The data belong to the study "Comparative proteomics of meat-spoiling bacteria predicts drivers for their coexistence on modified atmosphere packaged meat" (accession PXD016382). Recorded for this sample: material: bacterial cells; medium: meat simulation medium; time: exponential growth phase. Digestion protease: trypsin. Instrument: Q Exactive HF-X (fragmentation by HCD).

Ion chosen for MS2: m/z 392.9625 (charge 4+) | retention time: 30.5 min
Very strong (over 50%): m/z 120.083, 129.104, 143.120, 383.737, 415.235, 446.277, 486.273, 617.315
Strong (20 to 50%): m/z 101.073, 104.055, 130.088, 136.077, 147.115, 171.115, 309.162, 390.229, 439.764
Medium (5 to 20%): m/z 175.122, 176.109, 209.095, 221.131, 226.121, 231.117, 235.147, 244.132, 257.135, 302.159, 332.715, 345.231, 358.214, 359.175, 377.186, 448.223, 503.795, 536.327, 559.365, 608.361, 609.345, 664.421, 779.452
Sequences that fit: {"FTQADGAVDKFNKK": "firm"}
Modified residues: none | Molecular formula: C70H109N19O22 | Theoretical neutral mass: 1567.7995 Da | Precursor mass error: +13.6 ppm | Backbone bonds with an ion: 8 of 13 | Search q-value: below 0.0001 | Order taken from the database: F1-Q3, G6-A7, F11-K13
Matched peaks: 101.073 [Imm-Q], 120.083 [Imm-F], 129.104 [y1-H2O], 130.088 [y1-NH3], 147.115 [y1], 221.131 [a2], 231.117 [b2-H2O], 332.715 [y5++], 359.175 [b3-H2O], 377.186 [b3], 390.229 [y6++], 439.764 [y7++], 448.223 [b4], 503.795 [y9++], 536.327 [y4], 664.421 [y5], 779.452 [y6]